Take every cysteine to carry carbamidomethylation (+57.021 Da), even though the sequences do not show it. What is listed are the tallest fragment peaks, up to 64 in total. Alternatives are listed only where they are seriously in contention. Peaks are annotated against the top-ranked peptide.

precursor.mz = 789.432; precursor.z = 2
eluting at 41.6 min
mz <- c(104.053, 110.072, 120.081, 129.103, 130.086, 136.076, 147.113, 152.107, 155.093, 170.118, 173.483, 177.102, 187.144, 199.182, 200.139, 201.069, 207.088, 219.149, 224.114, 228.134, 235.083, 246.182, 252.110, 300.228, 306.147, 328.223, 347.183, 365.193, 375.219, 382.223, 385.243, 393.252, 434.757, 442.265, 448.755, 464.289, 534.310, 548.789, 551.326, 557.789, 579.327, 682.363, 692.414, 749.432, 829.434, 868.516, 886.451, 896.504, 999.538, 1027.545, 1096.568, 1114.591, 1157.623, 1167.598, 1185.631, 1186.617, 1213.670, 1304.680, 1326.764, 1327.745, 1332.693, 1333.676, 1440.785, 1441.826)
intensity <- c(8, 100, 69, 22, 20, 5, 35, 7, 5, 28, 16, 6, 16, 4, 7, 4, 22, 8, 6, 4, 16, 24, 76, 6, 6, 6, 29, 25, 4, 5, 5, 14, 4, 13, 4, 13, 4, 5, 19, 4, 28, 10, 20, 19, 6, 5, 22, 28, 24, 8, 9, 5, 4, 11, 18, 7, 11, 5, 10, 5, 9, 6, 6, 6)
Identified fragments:
y1 +K 147.113
y2 +V 246.182
y3 +F 393.252
y4 +A 464.289
y5 +S 551.326
y6 +M 682.363
y7 +F 829.434
y8 +G 886.451
y9 +L 999.538
y10 +K(+86.04) 1213.670
y11 +L 1326.764
y12 +N 1440.785
b2 +HN 252.110
b3 +L 365.193
b4 +K(+86.04) 579.327
b5 +L 692.414
b6 +G 749.432
b6 2+ 375.219
b7 +F 896.504
b7 2+ 448.755
b8 +M 1027.545
b9 +S 1114.591
b9 2+ 557.789
b10 +A 1185.631
b11 +F 1332.693
y1-H2O 129.103
y1-NH3 130.086
b2-NH3 235.083
b3-H2O 347.183
b9-H2O 1096.568
b9-H2O 2+ 548.789
b10-H2O 1167.598
a2 224.114
a10 1157.623
a11 1304.680
internal-NL-CO 200.139
internal-NL 228.134
internal-LK(+86.04)-CO 300.228
internal-SAF 306.147
internal-LK(+86.04) 328.223
internal-K(+86.04)LG 385.243
internal-NLK(+86.04) 442.265
imm M 104.053
imm H 110.072
imm F 120.081
First choice: HNLK(+86.04)LGFMSAFVK
Est. probability: 0.90
Lower-ranked matches: none found
Modifications: hydroxyisobutyrylation on K4
Elemental formula: C74H116N18O18S
Bond coverage: 12 of 12
Protein: Dihydrolipoyllysine-residue succinyltransferase component of 2-oxoglutarate dehydrogenase complex, mitochondrial (Dlst, Q9D2G2)
Protein's organism: Mus musculus

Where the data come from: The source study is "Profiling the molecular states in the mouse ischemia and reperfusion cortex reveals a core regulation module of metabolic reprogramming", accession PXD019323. Sample origin: Mus musculus. The protein sample was treated with trypsin for digestion. Acquired on Q Exactive Plus with HCD.